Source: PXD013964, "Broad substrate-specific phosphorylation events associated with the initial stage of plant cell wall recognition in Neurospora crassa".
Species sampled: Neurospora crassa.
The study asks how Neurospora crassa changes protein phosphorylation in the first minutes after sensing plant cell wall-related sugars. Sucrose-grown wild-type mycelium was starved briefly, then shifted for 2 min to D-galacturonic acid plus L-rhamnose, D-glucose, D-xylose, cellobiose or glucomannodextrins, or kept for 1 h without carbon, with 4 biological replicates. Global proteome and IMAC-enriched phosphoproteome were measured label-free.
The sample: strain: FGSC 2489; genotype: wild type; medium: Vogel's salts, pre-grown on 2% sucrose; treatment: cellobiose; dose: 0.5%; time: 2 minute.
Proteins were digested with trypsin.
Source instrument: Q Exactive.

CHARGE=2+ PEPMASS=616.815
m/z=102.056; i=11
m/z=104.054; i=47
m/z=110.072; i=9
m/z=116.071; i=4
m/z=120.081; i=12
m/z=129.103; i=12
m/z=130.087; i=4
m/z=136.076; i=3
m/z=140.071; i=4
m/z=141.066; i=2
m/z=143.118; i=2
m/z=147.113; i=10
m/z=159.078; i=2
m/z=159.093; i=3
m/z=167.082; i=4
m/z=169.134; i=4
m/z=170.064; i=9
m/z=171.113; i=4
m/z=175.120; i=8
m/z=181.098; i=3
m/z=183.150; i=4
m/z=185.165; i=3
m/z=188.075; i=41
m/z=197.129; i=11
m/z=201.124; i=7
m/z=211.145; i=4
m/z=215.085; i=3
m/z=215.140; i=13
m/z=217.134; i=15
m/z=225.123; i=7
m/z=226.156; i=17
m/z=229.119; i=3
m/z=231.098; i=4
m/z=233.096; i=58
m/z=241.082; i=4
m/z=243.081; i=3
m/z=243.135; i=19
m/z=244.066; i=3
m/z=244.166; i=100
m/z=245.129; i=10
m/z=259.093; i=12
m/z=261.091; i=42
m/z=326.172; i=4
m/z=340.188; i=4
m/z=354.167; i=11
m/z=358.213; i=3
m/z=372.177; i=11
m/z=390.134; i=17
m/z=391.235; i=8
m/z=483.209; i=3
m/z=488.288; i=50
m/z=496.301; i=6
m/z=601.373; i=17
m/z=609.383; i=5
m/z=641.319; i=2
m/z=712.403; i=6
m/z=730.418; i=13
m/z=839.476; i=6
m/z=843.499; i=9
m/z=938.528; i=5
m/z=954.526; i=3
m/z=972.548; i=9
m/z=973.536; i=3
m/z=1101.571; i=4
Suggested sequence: MEEIELPFPK
Assignment confidence: 99%
Explained intensity: 77%
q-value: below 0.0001
Taxon: Neurospora crassa
Measured neutral mass: 1231.615 Da
Order not shown by the fragments: M1-E2
Fragment assignments: 102.06 [immonium E], 104.05 [immonium M], 120.08 [immonium F], 129.10 [y1-H2O], 130.09 [y1-NH3], 147.11 [y1], 183.15 [internal LP-CO], 211.15 [internal LP], 215.14 [internal EI-CO], 217.13 [internal PF-CO], 225.12 [internal EI-H2O], 226.16 [y2-H2O], 231.10 [internal EE-CO], 233.10 [a2], 241.08 [internal EE-H2O], 243.08 [b2-H2O], 243.14 [internal EI], 244.17 [y2], 245.13 [internal PF], 259.09 [internal EE], 261.09 [b2], 340.19 [internal ELP], 354.17 [internal EEI-H2O], 358.21 [internal LPF], 372.18 [internal EEI], 390.13 [b3], 391.24 [y3], 488.29 [y4], 601.37 [y5], 712.40 [y6-H2O], 730.42 [y6], 843.50 [y7], 954.53 [y8-H2O], 972.55 [y8]